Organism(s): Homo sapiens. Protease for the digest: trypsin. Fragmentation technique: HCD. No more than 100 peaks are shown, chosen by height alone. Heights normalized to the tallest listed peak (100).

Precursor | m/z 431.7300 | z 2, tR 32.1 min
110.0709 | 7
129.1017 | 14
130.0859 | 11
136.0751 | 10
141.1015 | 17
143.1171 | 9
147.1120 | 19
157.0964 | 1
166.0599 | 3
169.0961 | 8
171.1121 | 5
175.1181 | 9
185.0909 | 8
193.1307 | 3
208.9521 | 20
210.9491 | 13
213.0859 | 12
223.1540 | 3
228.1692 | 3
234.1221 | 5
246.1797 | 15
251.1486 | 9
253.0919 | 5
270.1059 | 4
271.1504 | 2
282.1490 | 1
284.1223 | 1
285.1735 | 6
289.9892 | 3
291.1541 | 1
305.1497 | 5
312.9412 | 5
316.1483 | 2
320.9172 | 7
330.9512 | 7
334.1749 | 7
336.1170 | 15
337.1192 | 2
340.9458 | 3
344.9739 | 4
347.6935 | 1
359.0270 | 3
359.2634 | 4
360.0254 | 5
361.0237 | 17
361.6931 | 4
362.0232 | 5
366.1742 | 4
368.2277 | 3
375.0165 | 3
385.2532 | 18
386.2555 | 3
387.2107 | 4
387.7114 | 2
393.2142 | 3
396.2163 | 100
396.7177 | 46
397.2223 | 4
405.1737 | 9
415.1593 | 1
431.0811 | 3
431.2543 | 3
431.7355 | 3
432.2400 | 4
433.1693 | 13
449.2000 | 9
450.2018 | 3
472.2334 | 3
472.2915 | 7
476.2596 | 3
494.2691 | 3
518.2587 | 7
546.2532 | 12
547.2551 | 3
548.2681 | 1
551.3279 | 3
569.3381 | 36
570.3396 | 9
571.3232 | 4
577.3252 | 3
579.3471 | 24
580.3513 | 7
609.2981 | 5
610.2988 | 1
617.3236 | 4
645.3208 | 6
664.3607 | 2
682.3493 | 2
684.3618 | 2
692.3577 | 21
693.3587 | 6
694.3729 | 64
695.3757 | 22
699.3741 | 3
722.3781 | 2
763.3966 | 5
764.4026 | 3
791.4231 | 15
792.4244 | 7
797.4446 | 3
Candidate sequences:
#1 APDGHPLR - 0.90
Modified residues: none; Chemical formula: C37H59N13O11; Calculated mass: 861.4457 Da; Error: -0.3 ppm; Intensity explained: 42%; Protein: StAR-related lipid transfer protein 8 (STARD8, Q92502); Organism: Homo sapiens; Neutral mass: 861.445 Da
Fragment annotation: 110.07 immonium H; 141.10 a2; 169.10 b2; 175.12 y1; 284.12 b3; 368.23 y3-NH3; 385.25 y3; 386.26 y3 isotope; 387.21 y7-H2O++; 387.71 y7-H2O++ isotope; 396.22 y7++; 396.72 y7++ isotope; 397.22 y7++ 2nd isotope; 579.35 y5; 580.35 y5 isotope; 694.37 y6; 695.38 y6 isotope; 791.42 y7; 792.42 y7 isotope